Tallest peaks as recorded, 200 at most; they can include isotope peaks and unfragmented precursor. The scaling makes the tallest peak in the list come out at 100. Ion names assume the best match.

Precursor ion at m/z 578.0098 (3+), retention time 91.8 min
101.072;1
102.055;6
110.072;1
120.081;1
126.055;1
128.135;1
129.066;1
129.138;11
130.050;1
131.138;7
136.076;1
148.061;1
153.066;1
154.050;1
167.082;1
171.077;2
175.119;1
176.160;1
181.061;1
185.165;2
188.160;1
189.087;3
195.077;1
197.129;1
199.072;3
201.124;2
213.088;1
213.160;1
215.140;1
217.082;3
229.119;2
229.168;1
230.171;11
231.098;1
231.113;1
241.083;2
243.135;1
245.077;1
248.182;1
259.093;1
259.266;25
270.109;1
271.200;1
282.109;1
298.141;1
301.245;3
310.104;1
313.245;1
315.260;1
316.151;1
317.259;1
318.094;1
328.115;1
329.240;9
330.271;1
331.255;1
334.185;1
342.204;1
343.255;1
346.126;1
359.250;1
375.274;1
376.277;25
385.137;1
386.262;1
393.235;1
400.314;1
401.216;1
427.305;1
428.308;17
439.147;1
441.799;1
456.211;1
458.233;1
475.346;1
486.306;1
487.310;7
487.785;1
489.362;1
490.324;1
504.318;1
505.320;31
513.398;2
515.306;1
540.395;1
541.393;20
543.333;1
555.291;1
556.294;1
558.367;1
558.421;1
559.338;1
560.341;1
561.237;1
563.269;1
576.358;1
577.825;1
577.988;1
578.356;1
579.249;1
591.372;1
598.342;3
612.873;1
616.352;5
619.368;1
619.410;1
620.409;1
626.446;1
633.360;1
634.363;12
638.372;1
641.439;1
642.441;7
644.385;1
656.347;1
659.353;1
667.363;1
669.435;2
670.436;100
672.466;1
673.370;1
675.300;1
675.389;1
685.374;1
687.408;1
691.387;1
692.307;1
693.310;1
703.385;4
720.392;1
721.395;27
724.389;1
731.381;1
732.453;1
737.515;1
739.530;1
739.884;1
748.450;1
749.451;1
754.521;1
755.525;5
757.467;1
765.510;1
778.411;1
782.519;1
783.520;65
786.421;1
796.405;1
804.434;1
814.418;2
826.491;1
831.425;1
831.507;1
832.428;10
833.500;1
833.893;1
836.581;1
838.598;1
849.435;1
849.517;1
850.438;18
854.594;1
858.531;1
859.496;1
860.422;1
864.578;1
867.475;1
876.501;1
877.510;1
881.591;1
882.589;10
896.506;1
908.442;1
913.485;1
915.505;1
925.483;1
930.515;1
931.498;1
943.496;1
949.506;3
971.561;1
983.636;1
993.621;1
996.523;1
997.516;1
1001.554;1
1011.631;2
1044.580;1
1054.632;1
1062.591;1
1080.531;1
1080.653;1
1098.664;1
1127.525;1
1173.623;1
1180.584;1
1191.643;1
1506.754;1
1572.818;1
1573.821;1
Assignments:
376.277  y1
505.320  y2
634.363  y3
721.395  y4
850.438  y5
949.506  y6
1062.591  y7
1191.643  y8
329.240  b1
428.308  b2
541.393  b3
670.436  b4
783.520  b5
882.589  b6
1011.631  b7
1098.664  b8
359.250  y1-NH3
487.310  y2-H2O
616.352  y3-H2O
703.385  y4-H2O
832.428  y5-H2O
931.498  y6-H2O
1044.580  y7-H2O
1173.623  y8-H2O
765.510  b5-H2O
864.578  b6-H2O
993.621  b7-H2O
1080.653  b8-H2O
301.245  a1
400.314  a2
513.398  a3
642.441  a4
755.525  a5
854.594  a6
983.636  a7
185.165  VI-CO internal
189.087  ES-CO internal
199.072  ES-H2O internal
201.124  VE-CO internal
213.160  VI internal
215.140  IE-CO internal
217.082  ES internal
229.119  VE internal
231.098  EE-CO internal
241.083  EE-H2O internal
243.135  IE internal
259.093  EE internal
298.141  VES-H2O internal
316.151  VES internal
328.115  ESE-H2O internal
342.204  VIE internal
346.126  ESE internal
102.055  immonium E
230.171  intact tag
128.135  tag reporter
129.138  tag reporter
131.138  tag reporter
Best hit: [+229.1629]-VVIELVESEEK[+229.1629]
Certainty: almost certain
Alternative assignments: none in contention
Modifications: a TMT 6/10/11-plex tag on the N-terminus and a TMT 6/10/11-plex tag on K11; Chemical formula: C72[13C]8H136N14[15N]2O25; Error: +0.2 ppm; Cleavages seen: 10 of 10; Taxon: Bacillus subtilis; Measured neutral mass: 1731.008 Da

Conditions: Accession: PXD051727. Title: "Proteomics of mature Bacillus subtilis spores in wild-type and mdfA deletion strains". Source species: Bacillus subtilis PY79. Sample details: strain: PY79; material: mature spores; extract: high pH reversed-phase peptide fraction; fraction: 3. The proteins were cleaved with trypsin. Spectrometer: Orbitrap Fusion.